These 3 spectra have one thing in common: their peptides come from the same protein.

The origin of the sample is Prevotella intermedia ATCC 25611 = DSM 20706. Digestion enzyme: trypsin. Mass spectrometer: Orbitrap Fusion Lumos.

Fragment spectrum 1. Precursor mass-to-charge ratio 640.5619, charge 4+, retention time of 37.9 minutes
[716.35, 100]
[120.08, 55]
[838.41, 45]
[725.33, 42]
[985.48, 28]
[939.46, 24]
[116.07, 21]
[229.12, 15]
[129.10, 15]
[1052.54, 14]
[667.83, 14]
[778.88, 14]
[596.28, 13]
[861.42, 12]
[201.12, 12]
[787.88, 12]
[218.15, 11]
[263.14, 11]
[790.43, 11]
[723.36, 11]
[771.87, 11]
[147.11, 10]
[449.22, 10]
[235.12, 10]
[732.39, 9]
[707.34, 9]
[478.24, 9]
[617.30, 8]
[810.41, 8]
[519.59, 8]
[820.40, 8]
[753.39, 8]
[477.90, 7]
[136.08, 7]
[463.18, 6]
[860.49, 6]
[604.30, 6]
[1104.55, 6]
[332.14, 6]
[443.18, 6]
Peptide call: HPDVFELFE[+14.0157]PTEDEKKEQEAK
Certainty: 90%
Labelled peaks:
mz,ion
120.08,imm(F)
129.10,y1-H2O
147.11,y1
201.12,y2-NH3
218.15,y2
235.12,b2
332.14,b3-H2O
443.18,int. PTED
449.22,b4
477.90,y12+++
478.24,y12+++ 13C
596.28,b5
604.30,y5
617.30,y10++
667.83,y11++
707.34,y12-H2O++
716.35,y12++
725.33,b6
732.39,y6
778.88,y13-H2O++
787.88,y13++
810.41,a7
820.40,b7-H2O
838.41,b7
860.49,y7
861.42,y14++
985.48,b8
1104.55,y9

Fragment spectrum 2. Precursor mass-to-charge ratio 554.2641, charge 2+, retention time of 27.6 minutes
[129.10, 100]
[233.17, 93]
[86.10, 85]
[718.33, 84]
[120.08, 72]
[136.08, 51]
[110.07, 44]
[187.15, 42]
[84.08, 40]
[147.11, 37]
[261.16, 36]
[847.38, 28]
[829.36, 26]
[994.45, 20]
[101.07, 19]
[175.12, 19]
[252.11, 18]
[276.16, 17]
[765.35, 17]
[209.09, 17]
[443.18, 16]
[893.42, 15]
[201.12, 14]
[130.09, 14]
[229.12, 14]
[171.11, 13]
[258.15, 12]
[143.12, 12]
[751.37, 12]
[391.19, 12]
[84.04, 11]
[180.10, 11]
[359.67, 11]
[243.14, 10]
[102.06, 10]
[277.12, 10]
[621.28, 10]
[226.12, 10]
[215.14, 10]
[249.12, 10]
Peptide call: LFEPTEDEK
Certainty: 99%
Labelled peaks:
mz,ion
84.04,imm(E-H2O)
84.08,imm(K-NH3)
86.10,imm(L/I)
102.06,imm(E)
120.08,imm(F)
129.10,y1-H2O
130.09,y1-NH3
147.11,y1
233.17,a2
249.12,int. FE-CO
258.15,y2-H2O
261.16,b2
276.16,y2
277.12,int. FE
359.67,y6++
391.19,y3
443.18,int. PTED
621.28,y5
718.33,y6
829.36,y7-H2O
847.38,y7
994.45,y8

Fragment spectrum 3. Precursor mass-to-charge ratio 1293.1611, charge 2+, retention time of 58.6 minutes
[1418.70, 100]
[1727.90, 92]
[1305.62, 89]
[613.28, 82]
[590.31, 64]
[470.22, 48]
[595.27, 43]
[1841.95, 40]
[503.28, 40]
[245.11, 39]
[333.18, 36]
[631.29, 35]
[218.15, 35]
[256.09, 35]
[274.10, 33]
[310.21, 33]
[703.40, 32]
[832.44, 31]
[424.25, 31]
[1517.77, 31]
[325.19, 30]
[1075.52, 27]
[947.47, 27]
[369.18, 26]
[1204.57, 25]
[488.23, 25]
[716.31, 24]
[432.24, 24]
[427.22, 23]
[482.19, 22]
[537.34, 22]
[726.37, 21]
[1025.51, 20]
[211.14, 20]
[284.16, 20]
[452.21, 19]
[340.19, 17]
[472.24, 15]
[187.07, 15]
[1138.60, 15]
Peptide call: DASLTE[+14.0157]INPLVITEQDELSAVDAK
Certainty: 90%
Labelled peaks:
mz,ion
187.07,b2
211.14,int. PL
218.15,y2
245.11,int. TE[+14.0157]
256.09,b3-H2O
274.10,b3
310.21,int. PLV
325.19,int. INP
333.18,y3
369.18,b4-H2O
424.25,int. NPLV
432.24,y4
470.22,b5-H2O
472.24,int. TE[+14.0157]IN
488.23,b5
503.28,y5
590.31,y6
613.28,b6-H2O
631.29,b6
703.40,y7
726.37,b7-H2O
832.44,y8
947.47,y9
1075.52,y10
1204.57,y11
1305.62,y12
1418.70,y13
1517.77,y14
1727.90,y16
1841.95,y17

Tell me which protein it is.
Succinate--CoA ligase [ADP-forming] subunit beta (sucC, A0A1P8JJ18).

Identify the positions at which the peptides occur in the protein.
DASLTEINPLVITEQDELSAVDAK (185-208), HPDVFELFEPTEDEKKEQEAK (219-239), LFEPTEDEK (225-233).

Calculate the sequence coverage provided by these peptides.
Sequence coverage is 12% (45 of 377 residues).